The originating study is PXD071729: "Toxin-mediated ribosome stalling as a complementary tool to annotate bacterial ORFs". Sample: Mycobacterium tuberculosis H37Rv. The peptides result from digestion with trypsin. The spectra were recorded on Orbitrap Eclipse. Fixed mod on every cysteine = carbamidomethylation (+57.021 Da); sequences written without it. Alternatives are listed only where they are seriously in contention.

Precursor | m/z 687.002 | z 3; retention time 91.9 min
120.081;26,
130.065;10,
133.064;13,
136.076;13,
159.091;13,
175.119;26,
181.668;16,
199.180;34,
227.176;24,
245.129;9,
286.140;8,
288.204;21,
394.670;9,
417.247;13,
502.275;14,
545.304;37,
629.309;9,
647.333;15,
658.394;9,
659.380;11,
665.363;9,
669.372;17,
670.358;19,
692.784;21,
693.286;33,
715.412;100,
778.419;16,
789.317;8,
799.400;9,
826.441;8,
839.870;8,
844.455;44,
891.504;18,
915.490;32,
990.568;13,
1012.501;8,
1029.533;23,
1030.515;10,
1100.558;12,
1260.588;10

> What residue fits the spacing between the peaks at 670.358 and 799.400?
The distance between the peaks is 129.042, which fits the residue mass of glutamate (E), 129.043.

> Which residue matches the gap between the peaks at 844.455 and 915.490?
With a residue mass of 71.037, alanine (A) matches the gap of 71.035.

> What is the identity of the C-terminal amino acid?
R, that is, arginine.

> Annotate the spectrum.
| m/z | ion |
|---|---|
| 715.412 | y6 |
| 844.455 | y7 |
| 545.304 | y4 |
| 199.180 | a2 |
| 915.490 | y8 |
| 175.119 | y1 |
| 227.176 | b2 |
| 1029.533 | y9 |
| 288.204 | y2 |
| 670.358 | b6 |
| 159.091 | imm. W |
| 417.247 | y3 |
| 799.400 | b7 |
| 658.394 | y5 |
| 826.441 | y7-H2O |
| 1012.501 | y9-NH3 |

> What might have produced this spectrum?
  LLEAGWECANAEGLQEIR (almost certain)

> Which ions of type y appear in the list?
y1, y2, y3, y4, y5, y6, y7, y8 and y9.

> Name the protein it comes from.
Iron-dependent extradiol dioxygenase (hsaC, P9WNW7), residues 61 to 78.

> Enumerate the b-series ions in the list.
b2, b6 and b7.

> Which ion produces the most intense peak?
At m/z 715.412 the ion is y6, which denotes the last 6 residues (GLQEIR), charge 1+.